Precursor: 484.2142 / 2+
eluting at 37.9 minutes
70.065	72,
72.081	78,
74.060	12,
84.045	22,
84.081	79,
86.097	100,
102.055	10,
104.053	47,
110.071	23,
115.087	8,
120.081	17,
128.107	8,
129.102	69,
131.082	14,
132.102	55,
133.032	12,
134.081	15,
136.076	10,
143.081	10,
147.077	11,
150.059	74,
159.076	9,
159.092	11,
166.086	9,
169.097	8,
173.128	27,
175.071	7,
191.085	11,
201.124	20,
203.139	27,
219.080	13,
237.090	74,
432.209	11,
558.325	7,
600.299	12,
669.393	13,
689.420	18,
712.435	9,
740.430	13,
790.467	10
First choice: SSKEPAMSM
Confidence: confident, 99%
Runners-up: none close
Bonds covered: 5 of 8
Species: Homo sapiens
Precursor neutral mass: 966.414 Da
Residues the ladder does not order: K3-E4, P5-A6
Peak annotations: 84.08 imm K-NH3; 150.06 y_1; 237.09 y_2; 70.07 imm P; 104.05 imm M; 84.05 imm E-H2O; 219.08 y_2-H2O; 600.30 b_6; 432.21 b_4; 147.08 a_2; 102.06 imm E; 175.07 b_2

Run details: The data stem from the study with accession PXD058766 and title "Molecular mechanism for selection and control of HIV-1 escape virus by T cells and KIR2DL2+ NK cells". Species listed for the study: Homo sapiens and Human immunodeficiency virus 1. Conditions of this sample: strain: CD4.221-C*12:02; material: B lymphoblastoid cells; treatment: HIV-1 NL4-3 PolV472A infection; genotype: virus Pol V472A mutant; time: 3 days post infection; extract: HLA class I peptides (W6/32 immunoprecipitation); fraction: even fraction pool. No protease step here; the peptides were measured undigested. Spectrometer: Q Exactive HF.